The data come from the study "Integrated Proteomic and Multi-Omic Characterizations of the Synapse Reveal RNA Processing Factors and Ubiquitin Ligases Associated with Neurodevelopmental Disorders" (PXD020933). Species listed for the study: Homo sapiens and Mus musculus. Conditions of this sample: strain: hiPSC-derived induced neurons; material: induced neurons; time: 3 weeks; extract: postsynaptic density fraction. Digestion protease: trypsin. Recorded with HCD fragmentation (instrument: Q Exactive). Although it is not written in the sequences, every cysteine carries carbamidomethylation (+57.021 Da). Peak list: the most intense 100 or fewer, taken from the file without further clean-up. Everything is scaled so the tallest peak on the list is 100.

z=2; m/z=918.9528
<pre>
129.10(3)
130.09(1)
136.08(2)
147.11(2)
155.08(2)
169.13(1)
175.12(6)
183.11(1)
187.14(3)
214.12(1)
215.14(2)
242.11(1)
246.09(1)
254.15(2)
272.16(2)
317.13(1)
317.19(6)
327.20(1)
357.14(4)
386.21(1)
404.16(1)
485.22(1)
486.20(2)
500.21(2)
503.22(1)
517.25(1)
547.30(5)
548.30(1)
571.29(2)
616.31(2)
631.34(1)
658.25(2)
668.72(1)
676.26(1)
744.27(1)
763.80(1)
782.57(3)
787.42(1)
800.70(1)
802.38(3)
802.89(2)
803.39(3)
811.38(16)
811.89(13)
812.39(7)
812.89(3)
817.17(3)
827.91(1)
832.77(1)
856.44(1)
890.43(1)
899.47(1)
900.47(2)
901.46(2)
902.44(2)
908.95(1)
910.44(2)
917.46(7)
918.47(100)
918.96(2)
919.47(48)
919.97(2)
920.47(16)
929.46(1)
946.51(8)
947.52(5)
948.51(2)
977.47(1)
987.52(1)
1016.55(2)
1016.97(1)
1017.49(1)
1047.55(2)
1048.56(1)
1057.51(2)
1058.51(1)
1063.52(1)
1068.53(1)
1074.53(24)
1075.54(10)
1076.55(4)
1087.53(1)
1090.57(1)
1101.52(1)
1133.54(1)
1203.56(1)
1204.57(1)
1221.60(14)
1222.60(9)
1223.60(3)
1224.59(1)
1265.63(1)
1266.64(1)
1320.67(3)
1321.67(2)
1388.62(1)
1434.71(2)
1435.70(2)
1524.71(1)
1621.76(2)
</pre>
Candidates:
- ISAMNVFPSNTQPFQR (90%)
Modifications: none; Theoretical neutral mass: 1835.8989 Da; Precursor error: -4.2 ppm; Bonds covered: 8 of 15; Organism: Homo sapiens; Observed mass: 1835.891 Da; Order taken from the database: I1-A3, S9-Q12, P13-Q15
Annotated peaks: 175.12 y1, 183.11 b2-H2O, 254.15 b3-H2O, 272.16 b3, 317.13 AMN internal, 404.16 SAMN internal, 500.21 b5-NH3, 517.25 b5, 547.30 y4, 548.30 y4+i, 616.31 b6, 910.44 precursor-NH3^2, 918.96 precursor^2, 929.46 b9-H2O, 977.47 y8, 1057.51 y9-NH3, 1074.53 y9, 1075.54 y9+i, 1076.55 y9+2i, 1204.57 y10-NH3, 1221.60 y10, 1222.60 y10+i, 1223.60 y10+2i, 1320.67 y11, 1321.67 y11+i, 1434.71 y12